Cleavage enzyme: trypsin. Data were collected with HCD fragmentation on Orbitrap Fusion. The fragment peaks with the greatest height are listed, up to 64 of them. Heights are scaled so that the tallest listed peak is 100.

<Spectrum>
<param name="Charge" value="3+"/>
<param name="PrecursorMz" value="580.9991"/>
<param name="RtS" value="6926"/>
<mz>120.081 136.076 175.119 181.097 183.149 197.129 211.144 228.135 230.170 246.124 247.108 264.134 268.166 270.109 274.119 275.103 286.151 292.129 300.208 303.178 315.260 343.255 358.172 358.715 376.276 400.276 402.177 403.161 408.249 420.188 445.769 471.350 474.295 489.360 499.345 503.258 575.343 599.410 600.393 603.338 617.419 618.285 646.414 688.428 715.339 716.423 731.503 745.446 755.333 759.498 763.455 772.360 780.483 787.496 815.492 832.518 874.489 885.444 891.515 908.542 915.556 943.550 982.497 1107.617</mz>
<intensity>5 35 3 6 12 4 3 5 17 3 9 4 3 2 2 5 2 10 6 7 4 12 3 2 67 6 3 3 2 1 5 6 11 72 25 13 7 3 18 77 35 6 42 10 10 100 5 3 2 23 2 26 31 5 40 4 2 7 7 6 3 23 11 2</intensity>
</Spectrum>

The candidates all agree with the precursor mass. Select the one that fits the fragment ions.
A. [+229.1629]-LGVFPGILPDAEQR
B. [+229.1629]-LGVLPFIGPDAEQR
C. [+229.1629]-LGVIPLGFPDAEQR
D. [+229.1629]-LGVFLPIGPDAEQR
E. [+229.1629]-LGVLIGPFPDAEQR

Option D, [+229.1629]-LGVFLPIGPDAEQR. Looking at matched b and y ions, we get 10 for A, 11 for B, 9 for C, 14 for D and 9 for E.

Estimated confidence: 99%
Peak annotations: 120.081 = imm(F), 175.119 = y1, 230.170 = whole tag, 268.166 = int(PIG), 270.109 = int(GPD), 286.151 = y2-NH3, 303.178 = y2, 315.260 = a1, 343.255 = b1, 358.172 = y6 2+, 400.276 = b2, 471.350 = a3, 499.345 = b3, 503.258 = y4, 618.285 = y5, 646.414 = b4, 715.339 = y6, 731.503 = a5, 755.333 = y7-NH3, 759.498 = b5, 772.360 = y7, 885.444 = y8, 982.497 = y9